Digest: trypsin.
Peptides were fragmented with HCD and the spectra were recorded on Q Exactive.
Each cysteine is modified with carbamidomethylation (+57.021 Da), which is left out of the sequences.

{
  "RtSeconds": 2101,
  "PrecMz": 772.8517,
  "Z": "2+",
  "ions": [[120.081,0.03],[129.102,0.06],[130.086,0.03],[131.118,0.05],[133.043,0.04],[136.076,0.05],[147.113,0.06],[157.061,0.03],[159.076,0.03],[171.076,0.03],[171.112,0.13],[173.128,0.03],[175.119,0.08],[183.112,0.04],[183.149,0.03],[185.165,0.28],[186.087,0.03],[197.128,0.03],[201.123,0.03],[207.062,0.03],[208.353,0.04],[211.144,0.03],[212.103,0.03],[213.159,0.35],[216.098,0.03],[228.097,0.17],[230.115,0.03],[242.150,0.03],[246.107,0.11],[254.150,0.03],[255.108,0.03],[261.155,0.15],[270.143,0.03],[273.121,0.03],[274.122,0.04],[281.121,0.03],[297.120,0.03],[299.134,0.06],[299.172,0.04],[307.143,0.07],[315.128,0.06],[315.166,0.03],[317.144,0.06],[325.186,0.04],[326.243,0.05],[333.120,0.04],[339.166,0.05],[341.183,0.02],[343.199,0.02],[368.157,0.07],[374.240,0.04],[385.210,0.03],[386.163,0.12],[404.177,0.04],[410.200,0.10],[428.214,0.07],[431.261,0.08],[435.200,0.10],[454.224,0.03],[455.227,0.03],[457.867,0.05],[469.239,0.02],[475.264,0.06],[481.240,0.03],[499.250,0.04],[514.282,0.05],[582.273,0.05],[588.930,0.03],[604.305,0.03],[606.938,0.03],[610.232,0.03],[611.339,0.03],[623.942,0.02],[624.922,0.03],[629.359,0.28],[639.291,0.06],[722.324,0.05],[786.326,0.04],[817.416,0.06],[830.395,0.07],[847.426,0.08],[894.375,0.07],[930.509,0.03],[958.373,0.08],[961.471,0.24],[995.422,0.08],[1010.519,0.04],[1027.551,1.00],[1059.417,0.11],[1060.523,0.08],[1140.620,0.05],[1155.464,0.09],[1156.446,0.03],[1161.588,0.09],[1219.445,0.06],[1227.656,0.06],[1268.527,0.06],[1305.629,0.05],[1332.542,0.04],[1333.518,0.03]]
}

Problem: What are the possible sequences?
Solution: VLLCTGDM(+15.99)GFGACK (99%)

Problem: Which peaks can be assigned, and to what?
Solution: 213.159 -> b2+ | 185.165 -> a2+ | 1059.417 -> y10+ | 435.200 -> y4+ | 995.422 -> y10-CH4SO+ | 958.373 -> y9+ | 307.143 -> y2+ | 894.375 -> y9-CH4SO+ | 129.102 -> y1-H2O+ | 147.113 -> y1+ | 639.291 -> y6+ | 1219.445 -> y11+ | 326.243 -> b3+ | 722.324 -> y7-CH4SO+ | 582.273 -> y5+ | 1332.542 -> y12+ | 133.043 -> immonium C(cam) | 786.326 -> y7+ | 610.232 -> y11++ | 130.086 -> y1-NH3+ | 120.081 -> immonium F

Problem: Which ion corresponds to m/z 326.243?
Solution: You are looking at b3+ at m/z 326.243, which corresponds to the first 3 residues (VLL), charge 1+.

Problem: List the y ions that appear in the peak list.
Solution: y1, y2, y4, y5, y6, y7, y9, y10, y11 and y12.